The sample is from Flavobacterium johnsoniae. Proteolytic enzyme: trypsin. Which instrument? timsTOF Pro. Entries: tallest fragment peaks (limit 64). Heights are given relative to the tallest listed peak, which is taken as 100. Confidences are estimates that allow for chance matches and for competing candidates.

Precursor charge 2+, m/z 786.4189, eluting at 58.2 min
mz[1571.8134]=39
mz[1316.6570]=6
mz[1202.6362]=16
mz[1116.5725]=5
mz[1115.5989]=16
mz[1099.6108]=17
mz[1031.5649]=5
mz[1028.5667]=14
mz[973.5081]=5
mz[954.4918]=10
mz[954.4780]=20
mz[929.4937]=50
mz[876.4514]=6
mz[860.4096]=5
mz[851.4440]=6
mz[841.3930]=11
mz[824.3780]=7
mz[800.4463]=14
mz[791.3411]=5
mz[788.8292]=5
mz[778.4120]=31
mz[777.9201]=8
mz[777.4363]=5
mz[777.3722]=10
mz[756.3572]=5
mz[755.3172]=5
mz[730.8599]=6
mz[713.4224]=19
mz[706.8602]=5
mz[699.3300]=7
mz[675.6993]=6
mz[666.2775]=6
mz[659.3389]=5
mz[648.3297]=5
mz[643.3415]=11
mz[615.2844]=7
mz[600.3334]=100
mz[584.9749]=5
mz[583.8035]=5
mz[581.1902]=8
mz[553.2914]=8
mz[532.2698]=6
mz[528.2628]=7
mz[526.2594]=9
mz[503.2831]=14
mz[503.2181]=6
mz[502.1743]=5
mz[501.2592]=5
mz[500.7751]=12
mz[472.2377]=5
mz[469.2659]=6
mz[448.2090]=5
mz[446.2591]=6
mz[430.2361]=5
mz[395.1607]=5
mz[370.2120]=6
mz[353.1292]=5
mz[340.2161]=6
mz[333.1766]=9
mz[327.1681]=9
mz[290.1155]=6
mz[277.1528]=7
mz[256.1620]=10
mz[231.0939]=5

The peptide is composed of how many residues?
It contains 16 residues.

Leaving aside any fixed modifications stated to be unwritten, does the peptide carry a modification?
No, none.

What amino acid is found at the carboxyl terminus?
That is lysine (K).

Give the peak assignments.
y3 at 333.1766; y4 at 446.2591; y5 at 503.2831; y6 at 600.3334; y7 at 713.4224; y8 at 800.4463; y9 at 929.4937; y10 at 1028.5667; y11 at 1115.5989; y12 at 1202.6362; y13 at 1316.6570; b3 at 256.1620; b4 at 370.2120; b7 at 643.3415; y14-17^2 at 706.8602; b6-18 at 526.2594; b9-18 at 841.3930; b10-18 at 954.4918

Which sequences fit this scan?
AALNSSVESIPGIGEK
Assignment confidence: 99%
Next best: n/a